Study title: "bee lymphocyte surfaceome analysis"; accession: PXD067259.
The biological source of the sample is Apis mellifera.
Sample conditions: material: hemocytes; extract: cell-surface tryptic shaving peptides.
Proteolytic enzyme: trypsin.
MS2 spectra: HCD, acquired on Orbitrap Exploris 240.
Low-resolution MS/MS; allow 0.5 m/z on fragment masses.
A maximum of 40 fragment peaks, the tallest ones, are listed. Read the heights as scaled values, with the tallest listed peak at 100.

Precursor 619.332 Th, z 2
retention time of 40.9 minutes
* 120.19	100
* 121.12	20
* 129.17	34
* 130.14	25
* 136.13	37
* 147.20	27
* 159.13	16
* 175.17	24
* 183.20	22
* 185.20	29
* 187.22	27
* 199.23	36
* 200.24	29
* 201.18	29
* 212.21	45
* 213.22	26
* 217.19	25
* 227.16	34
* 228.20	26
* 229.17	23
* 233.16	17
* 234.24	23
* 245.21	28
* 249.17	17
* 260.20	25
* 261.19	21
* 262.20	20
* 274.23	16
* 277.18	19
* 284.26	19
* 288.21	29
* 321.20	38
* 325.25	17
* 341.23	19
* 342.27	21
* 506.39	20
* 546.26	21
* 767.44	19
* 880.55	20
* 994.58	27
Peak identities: y1 = 147.20; y2 = 234.24; y3 = 321.20; b2 = 245.21; y1-H2O = 129.17; b2-H2O = 227.16; b3-H2O = 341.23; b3-NH3 = 342.27; a2 or y2-NH3 = 217.19
First choice: FPNLNFAISSK
Chance of being right: 99%
Also possible: -
Modifications: none
Theoretical neutral mass: 1236.6503 Da
Source protein: Protein disulfide-isomerase (LOC409911, A0A7M7TFL1)
Location: 282-292
Observed mass: 1236.649 Da
Specificity: one end was not made by the enzyme
Residues whose order the peaks leave open: F1-P2, N3-I8